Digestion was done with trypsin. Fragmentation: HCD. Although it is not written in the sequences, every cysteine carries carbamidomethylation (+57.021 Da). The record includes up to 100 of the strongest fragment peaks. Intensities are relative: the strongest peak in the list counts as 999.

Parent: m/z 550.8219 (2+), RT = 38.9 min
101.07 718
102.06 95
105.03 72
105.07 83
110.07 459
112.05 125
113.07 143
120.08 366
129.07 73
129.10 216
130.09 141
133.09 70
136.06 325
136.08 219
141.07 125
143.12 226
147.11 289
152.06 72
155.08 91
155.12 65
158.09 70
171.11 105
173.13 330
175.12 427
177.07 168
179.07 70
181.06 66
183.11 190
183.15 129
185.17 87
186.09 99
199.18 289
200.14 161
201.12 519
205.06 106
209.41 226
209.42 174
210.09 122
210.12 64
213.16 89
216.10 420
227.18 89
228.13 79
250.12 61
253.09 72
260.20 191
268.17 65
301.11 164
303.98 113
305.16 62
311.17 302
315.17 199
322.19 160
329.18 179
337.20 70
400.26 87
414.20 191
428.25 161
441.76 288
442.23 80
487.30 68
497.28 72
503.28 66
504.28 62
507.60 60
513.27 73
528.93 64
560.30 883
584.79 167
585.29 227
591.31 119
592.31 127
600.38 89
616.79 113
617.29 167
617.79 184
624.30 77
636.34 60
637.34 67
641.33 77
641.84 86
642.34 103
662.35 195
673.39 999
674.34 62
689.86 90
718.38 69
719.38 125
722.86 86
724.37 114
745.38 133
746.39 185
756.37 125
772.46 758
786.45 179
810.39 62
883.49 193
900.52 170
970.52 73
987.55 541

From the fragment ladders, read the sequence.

Precursor m/z = 550.8219, charge = 2+, neutral mass = 1099.629 Da.

Take water plus a proton (19.018) as the start and read the y series from the C-terminus:
y1 147.11: +128.09 = K
y2 260.20: +113.09 = L/I
y4 503.28: +243.08 = a gap (could be D + Q, or E + N, in either order)
y5 560.30: +57.02 = G
y6 673.39: +113.09 = L/I
y7 772.46: +99.07 = V
y8 900.52: +128.06 = Q
y9 987.55: +87.03 = S
Between the last y ion and the whole peptide (MH+): 113.09 = L/I

Here is the b series, read from the N-terminus and starting from a proton (1.007):
b2 201.12: +200.11 = a gap (could be L/I + S, or T + V, in either order)
b3 329.18: +128.06 = Q
b4 428.25: +99.07 = V

From these steps alone: LSQVLG(243.08 Da)LK. L stands for leucine or isoleucine, which have the same mass.

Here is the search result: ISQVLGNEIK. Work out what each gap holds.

243.08 Da is NE, whose residues add up to 243.086.
Total: 1099.624 Da calculated, 1099.629 Da from the precursor.

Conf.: confident, 99%
What each peak is: 147.11 [y1] | 260.20 [y2] | 503.28 [y4] | 560.30 [y5] | 673.39 [y6] | 337.20 [y6++] | 772.46 [y7] | 900.52 [y8] | 987.55 [y9] | 201.12 [b2] | 329.18 [b3] | 428.25 [b4] | 129.10 [y1-H2O] | 130.09 [y1-NH3] | 883.49 [y8-NH3] | 441.76 [y8-H2O++] | 970.52 [y9-NH3] | 183.11 [b2-H2O] | 311.17 [b3-H2O] | 173.13 [a2] | 400.26 [a4] | 301.11 [GNE internal] | 315.17 [SQV internal] | 414.20 [LGNE internal] | 101.07 [immonium Q] | 102.06 [immonium E]